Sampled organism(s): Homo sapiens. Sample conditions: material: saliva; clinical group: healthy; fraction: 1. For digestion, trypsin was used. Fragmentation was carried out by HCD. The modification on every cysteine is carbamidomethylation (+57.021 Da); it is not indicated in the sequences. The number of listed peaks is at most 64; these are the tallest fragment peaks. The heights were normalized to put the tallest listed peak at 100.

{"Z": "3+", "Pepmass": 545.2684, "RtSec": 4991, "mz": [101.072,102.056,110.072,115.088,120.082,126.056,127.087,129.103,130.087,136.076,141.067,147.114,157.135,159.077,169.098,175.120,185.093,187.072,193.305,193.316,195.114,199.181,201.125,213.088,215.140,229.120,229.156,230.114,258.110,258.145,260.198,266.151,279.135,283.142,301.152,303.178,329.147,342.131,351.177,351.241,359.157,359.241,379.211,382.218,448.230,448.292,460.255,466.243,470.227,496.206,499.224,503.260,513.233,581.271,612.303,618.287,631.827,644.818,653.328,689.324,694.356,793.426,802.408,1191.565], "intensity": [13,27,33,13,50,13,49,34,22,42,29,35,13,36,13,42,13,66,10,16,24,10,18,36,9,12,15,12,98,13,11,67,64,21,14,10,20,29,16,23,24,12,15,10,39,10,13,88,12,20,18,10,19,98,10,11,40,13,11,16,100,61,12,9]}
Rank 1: ADAAPDEK(+43.01)VLDSGFR, 0.75; alternatively (+43.01)-ADAAPDEKVLDSGFR, 0.25
Protein match: Polymeric immunoglobulin receptor (PIGR, P01833)
Residues: 578-592
Protein's organism: Homo sapiens
Precursor neutral mass: 1632.783 Da
Fragment annotation for the leading candidate:
102.056,Imm-E
120.082,Imm-F
159.077,a2
169.098,int. AP
175.120,y1
185.093,int. PD-CO
187.072,b2
201.125,int. LD-CO
213.088,int. PD
229.120,int. LD
230.114,a3
258.110,b3
301.152,a4
329.147,b4
342.131,int. PDE
379.211,y3
448.230,y4-H2O
466.243,y4
513.233,int. PDEK(+43.01)
581.271,y5
612.303,int. PDEK(+43.01)V
644.818,y11-NH3 2+
653.328,y11 2+
694.356,y6
793.426,y7
1191.565,y10-NH3